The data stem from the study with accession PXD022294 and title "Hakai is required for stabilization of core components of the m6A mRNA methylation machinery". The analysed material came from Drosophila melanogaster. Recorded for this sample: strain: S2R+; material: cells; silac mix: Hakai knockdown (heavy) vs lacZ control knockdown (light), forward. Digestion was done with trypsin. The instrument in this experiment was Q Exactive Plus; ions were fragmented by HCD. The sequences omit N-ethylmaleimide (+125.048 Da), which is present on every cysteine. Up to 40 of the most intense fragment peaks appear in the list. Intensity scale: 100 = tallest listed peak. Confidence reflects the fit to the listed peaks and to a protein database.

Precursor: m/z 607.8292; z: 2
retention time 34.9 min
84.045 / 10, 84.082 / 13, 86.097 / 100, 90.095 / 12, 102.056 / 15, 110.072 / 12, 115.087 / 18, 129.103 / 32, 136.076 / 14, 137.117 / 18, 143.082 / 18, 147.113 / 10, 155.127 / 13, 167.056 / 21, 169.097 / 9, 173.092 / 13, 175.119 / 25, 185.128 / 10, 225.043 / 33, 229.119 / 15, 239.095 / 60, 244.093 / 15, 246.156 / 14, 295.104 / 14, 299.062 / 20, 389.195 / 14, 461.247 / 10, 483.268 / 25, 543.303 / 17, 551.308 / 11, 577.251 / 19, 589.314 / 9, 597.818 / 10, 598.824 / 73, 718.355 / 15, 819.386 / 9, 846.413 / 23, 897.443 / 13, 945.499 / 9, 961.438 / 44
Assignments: y1 +R (175.119); y2 +A (246.156); y4 +QS (461.247); y8 (945.499); y9(2+) +R (551.308); precursor-H2O(2+) (598.824); E-H2O immonium (84.045); L/I immonium (86.097); E immonium (102.056)
Proposed peptide: (ac)-AREIIEQSAR - 0.55